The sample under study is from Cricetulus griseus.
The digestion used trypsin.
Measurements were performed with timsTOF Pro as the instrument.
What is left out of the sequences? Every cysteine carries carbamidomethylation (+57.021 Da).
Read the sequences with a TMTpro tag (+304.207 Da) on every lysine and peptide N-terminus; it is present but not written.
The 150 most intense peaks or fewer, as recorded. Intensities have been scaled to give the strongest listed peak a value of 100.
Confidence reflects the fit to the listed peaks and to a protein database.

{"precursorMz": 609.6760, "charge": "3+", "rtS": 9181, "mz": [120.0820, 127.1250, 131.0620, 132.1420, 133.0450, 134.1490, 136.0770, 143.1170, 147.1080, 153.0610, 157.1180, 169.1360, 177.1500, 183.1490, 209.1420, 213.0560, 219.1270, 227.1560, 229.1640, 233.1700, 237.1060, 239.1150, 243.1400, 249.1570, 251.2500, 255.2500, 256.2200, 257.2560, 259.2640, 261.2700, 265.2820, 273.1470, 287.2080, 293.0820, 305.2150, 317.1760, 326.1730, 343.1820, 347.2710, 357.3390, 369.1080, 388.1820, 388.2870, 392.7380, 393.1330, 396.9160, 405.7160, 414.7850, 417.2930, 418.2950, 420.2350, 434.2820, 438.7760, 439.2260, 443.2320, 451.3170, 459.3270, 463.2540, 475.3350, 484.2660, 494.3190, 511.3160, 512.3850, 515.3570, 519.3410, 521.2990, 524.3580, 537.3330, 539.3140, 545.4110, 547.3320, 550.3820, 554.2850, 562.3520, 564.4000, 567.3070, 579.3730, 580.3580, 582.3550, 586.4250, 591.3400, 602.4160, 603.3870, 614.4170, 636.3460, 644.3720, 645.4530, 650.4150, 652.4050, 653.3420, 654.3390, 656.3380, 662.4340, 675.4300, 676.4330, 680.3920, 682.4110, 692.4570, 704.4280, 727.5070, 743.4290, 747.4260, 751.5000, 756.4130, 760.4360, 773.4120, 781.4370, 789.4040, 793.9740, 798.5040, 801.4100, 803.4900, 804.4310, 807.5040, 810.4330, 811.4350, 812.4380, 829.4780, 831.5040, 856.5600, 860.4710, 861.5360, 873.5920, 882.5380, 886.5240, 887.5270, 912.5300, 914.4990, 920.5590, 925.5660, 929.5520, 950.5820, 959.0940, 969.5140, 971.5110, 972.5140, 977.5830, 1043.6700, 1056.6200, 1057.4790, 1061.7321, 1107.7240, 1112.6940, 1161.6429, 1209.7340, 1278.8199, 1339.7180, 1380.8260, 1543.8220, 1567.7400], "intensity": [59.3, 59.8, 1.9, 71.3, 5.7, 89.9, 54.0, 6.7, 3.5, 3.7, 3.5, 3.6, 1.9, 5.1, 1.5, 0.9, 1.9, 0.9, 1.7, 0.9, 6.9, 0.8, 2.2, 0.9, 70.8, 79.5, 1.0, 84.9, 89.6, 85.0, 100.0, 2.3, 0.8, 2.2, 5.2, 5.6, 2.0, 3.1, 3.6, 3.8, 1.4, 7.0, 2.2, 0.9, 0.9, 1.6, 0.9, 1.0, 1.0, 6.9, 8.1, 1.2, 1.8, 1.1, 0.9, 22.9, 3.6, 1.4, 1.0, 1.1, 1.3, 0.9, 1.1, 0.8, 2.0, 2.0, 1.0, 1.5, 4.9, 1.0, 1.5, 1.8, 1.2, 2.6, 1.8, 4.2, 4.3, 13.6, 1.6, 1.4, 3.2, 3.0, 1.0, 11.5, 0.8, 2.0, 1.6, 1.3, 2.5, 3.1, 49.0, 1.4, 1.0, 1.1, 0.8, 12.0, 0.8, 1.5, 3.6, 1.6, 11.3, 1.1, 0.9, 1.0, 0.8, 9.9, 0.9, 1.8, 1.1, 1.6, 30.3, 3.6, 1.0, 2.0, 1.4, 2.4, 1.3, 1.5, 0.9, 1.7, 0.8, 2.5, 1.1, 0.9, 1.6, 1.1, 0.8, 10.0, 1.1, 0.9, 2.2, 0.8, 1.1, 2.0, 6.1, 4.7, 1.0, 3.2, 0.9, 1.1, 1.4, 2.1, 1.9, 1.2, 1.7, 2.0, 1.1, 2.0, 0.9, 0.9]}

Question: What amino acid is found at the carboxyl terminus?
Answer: Lysine (K).

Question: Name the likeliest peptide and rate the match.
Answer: FSDFLGLYEK
Confidence in the match: 99%

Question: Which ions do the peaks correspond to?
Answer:
| m/z | ion |
|---|---|
| 134.1490 | tag reporter |
| 132.1420 | tag reporter |
| 127.1250 | tag reporter |
| 120.0820 | imm. F |
| 136.0770 | imm. Y |
| 654.3390 | b3 |
| 801.4100 | b4 |
| 451.3170 | y1 |
| 580.3580 | y2 |
| 743.4290 | y3 |
| 914.4990 | b5 |
| 773.4120 | a4 |
| 971.5110 | b6 |
| 305.2150 | whole tag |
| 539.3140 | b2 |
| 972.5140 | b6 M+1 |
| 562.3520 | y2-H2O |
| 521.2990 | b2-H2O |
| 511.3160 | a2 |
| 636.3460 | y8-NH3 2+ |

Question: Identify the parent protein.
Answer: Sorting nexin-1 (Snx1, G3H530), residues 187 to 196.

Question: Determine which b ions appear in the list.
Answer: b2, b3, b4, b5 and b6.

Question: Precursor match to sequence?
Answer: Using the theoretical m/z of 609.6777, one obtains an error of -2.7 ppm.